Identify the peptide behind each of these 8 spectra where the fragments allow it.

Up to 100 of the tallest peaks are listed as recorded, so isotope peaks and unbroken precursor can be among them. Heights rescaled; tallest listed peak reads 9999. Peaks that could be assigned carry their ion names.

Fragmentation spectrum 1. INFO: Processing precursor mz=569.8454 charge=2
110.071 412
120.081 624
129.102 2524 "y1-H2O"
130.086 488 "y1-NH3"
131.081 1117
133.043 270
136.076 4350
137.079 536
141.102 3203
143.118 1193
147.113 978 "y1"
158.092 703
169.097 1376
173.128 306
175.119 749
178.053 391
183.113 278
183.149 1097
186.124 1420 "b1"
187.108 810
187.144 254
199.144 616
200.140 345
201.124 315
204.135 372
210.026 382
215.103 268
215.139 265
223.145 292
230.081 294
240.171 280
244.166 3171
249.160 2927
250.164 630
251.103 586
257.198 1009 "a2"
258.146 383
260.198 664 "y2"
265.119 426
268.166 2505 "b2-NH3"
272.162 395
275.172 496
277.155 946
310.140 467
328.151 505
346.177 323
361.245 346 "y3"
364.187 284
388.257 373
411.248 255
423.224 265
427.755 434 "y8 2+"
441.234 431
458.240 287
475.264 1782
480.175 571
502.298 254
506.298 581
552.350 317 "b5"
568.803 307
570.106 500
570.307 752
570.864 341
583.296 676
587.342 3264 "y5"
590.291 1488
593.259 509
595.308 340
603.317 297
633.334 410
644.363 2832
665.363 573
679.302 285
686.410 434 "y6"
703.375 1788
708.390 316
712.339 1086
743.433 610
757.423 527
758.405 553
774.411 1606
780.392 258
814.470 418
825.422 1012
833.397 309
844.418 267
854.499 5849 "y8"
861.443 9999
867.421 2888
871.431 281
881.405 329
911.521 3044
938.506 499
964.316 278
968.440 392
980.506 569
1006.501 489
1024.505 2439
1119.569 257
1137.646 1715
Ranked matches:
- [Carbamidomethyl]-KVPAVPETLK, very low

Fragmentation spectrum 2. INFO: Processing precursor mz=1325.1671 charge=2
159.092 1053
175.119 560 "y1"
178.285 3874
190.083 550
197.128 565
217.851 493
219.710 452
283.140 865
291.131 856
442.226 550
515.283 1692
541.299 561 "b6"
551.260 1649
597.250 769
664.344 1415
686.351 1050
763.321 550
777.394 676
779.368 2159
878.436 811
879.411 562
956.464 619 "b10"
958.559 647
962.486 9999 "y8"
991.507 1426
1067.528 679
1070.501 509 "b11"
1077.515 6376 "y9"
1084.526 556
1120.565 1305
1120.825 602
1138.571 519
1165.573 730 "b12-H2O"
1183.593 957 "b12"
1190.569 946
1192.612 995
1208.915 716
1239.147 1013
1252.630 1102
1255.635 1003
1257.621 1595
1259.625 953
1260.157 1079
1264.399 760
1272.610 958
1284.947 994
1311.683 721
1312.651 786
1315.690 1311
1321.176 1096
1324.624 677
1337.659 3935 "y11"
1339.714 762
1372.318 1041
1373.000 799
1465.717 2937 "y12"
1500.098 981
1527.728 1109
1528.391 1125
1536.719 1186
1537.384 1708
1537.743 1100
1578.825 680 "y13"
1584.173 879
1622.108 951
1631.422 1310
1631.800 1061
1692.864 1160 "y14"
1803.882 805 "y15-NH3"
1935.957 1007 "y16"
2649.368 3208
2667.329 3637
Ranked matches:
- VGAAELTADQNLQFIDPFC[Carbamidomethyl]QIAAR isolated at M+1, fairly high
Bond coverage: 9 of 23
Taxon: Mus musculus
Order not fixed by the main ion series: V1-L6, T7-A8, D9-Q10, F14-I15, P17-A23

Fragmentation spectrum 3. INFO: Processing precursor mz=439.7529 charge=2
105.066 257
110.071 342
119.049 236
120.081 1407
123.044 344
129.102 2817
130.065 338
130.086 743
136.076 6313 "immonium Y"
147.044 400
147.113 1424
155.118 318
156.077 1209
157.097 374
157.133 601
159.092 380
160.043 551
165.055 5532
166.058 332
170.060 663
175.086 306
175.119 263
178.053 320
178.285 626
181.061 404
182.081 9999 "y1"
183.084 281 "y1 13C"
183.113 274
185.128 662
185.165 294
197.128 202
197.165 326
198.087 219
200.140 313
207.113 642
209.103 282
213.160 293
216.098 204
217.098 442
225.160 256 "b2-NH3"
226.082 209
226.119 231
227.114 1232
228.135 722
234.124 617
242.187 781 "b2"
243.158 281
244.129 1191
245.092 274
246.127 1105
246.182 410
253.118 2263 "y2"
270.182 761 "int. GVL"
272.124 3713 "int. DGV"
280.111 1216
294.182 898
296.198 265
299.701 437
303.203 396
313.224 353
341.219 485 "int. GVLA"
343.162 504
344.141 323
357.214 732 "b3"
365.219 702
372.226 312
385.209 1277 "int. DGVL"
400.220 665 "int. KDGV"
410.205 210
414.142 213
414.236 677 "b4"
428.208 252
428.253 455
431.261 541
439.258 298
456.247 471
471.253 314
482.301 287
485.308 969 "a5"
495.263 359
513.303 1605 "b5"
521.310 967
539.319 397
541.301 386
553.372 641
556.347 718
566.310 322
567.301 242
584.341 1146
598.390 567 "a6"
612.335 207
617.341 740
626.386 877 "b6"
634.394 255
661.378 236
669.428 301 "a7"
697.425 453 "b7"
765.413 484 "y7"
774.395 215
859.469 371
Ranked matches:
- LKDGVLAY, high
Bond coverage: 7 of 7
Taxon: Mus musculus
Order not fixed by the main ion series: none

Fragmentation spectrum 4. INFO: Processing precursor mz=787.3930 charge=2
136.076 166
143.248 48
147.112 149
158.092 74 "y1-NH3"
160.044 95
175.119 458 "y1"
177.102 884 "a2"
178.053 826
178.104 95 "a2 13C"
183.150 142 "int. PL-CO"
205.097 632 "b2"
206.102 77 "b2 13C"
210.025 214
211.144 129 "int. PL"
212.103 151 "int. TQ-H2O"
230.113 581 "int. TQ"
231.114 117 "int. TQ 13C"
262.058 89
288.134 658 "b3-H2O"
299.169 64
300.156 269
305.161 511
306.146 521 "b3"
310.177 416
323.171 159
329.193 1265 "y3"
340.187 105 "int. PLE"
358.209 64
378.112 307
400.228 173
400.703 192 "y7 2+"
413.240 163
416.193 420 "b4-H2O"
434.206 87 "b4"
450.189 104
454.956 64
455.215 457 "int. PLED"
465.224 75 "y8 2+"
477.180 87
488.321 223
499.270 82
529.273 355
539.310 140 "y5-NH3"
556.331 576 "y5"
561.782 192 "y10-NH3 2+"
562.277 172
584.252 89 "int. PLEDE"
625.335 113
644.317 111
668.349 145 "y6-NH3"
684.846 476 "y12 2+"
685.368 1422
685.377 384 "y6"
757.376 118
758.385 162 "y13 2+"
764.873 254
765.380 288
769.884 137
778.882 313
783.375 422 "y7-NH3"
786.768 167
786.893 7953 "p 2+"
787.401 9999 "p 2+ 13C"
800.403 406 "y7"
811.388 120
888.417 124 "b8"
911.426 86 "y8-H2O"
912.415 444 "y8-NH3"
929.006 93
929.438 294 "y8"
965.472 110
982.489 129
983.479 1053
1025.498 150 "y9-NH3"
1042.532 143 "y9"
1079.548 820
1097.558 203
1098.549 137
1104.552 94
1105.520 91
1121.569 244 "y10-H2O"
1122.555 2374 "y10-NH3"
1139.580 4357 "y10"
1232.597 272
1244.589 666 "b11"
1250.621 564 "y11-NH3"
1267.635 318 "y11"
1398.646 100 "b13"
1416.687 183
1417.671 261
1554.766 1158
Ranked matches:
- GFTQPLEDEARPGR isolated at M+1, high
Bond coverage: 11 of 13
Taxon: Mus musculus
Order not fixed by the main ion series: A10-R11, P12-G13

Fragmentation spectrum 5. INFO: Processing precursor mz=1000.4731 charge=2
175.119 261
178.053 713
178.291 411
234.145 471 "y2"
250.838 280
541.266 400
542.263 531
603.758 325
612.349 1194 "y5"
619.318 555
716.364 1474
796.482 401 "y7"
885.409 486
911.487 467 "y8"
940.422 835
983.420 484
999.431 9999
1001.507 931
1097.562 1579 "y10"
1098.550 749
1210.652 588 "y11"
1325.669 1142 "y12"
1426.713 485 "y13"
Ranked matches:
- ETNNNTDLGEDAIHQLSK isolated at M+1, fairly high
Bond coverage: 8 of 17
Taxon: Mus musculus
Order not fixed by the main ion series: E1-N5, G9-E10, A12-I13, H14-L16, S17-K18

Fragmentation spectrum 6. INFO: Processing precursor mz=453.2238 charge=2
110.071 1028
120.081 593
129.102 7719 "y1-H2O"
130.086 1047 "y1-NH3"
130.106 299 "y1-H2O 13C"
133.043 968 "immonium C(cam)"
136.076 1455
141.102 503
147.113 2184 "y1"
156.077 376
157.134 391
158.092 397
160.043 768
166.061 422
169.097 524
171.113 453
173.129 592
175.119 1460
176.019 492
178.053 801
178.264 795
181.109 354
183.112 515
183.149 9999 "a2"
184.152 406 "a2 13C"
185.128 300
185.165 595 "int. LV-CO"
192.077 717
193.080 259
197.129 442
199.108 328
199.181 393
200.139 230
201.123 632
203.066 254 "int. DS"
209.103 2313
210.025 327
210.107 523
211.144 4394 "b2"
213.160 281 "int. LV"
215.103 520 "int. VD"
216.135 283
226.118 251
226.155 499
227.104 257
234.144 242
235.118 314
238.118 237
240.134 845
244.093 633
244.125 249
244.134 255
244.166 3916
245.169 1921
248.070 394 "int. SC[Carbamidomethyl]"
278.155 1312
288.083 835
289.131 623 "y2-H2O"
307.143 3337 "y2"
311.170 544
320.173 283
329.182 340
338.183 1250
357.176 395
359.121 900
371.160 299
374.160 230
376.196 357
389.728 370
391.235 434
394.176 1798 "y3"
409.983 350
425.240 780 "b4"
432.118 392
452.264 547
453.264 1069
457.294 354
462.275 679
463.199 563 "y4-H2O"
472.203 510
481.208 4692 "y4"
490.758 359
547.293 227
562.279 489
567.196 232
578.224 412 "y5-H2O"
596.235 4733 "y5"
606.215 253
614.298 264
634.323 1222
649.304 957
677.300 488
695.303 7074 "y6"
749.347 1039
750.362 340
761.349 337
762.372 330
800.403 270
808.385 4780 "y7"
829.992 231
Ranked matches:
- PLVDSSC[Carbamidomethyl]K, high
Bond coverage: 7 of 7
Taxon: Mus musculus
Order not fixed by the main ion series: none

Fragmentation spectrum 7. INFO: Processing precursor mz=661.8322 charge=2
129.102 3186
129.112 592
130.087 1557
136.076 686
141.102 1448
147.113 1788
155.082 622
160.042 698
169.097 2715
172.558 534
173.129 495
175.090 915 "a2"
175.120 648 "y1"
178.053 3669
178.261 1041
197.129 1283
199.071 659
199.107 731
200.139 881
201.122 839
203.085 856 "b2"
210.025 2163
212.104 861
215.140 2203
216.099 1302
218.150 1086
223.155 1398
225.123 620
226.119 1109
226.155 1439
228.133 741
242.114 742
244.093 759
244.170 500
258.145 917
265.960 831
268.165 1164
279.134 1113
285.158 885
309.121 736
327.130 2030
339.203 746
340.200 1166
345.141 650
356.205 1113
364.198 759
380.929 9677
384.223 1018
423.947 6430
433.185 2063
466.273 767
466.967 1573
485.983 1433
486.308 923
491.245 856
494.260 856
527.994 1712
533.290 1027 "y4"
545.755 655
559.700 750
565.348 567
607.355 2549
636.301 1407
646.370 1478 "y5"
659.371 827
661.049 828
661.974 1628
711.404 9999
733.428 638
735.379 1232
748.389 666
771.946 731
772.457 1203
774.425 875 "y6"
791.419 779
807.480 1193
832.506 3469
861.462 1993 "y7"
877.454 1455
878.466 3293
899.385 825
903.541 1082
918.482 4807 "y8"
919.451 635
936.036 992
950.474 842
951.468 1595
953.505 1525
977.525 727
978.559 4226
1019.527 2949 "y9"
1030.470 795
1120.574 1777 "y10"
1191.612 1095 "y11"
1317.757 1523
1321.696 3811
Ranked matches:
- MATTGSQLC[Carbamidomethyl]VVR, fairly high
Bond coverage: 9 of 11
Taxon: Mus musculus
Order not fixed by the main ion series: C9-V11

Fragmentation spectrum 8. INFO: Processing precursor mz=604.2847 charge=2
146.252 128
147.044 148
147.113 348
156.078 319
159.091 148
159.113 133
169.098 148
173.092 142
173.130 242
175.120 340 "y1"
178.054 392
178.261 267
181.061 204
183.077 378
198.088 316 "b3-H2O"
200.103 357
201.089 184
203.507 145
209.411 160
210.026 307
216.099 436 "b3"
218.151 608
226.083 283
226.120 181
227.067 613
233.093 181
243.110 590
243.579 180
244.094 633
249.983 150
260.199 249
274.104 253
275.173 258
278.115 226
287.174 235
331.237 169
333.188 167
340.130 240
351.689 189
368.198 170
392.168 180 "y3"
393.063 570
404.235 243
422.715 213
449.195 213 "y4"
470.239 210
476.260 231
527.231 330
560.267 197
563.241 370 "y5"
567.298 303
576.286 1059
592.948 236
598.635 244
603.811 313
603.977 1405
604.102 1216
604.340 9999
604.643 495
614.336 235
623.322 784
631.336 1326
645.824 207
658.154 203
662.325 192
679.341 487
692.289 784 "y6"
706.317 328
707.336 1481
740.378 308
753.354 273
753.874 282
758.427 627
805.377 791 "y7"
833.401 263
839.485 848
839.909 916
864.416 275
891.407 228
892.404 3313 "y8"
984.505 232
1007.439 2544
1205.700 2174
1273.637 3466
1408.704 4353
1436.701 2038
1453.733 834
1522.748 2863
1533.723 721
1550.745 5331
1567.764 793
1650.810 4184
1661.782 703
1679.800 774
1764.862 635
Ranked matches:
- AGSVSLENGC[Carbamidomethyl]GR isolated at M+1, fairly high
Bond coverage: 8 of 11
Taxon: Mus musculus
Order not fixed by the main ion series: A1-S3, C10-G11

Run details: The specimen is from Mus musculus. The protein sample was treated with trypsin for digestion. Source instrument: Orbitrap Fusion Lumos. Fragments with a clear isotope pattern were recalculated as singly charged ions.